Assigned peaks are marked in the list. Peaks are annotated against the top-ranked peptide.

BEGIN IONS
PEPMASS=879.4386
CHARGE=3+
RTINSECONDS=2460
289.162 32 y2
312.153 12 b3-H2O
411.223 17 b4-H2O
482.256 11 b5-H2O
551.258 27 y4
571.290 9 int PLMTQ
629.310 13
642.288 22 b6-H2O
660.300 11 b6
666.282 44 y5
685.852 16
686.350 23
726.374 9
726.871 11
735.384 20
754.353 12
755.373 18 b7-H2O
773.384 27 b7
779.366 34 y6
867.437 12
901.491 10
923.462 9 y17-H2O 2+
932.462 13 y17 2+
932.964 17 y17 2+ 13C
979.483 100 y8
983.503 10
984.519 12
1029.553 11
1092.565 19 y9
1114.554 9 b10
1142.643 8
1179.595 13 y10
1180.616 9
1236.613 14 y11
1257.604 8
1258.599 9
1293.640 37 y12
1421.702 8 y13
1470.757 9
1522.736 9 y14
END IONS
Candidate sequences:
1. ELSVAC(+57.02)LPLMTQGGSIVTLDFDNR [99%]
PTMs: carbamidomethylation on C6
Molecular formula: C113H186N30O38S2
Theoretical neutral mass: 2635.2986 Da
Mass error: -1.7 ppm
Intensity explained: 72%
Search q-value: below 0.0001
Source protein: Enoyl-[acyl-carrier-protein] reductase [NADH] (MXAN_6034, Q1CZK4)
Measured neutral mass: 2635.294 Da

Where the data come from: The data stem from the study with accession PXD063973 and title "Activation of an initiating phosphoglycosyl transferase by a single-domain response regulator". Material from Myxococcus xanthus DK 1622 was analysed. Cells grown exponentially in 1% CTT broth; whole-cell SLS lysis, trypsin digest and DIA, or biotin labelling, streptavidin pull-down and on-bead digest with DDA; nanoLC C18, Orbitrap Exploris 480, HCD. Sample conditions: strain: DK1622 background; material: cells. Enzyme: trypsin. Measured on Orbitrap Exploris 480 (HCD).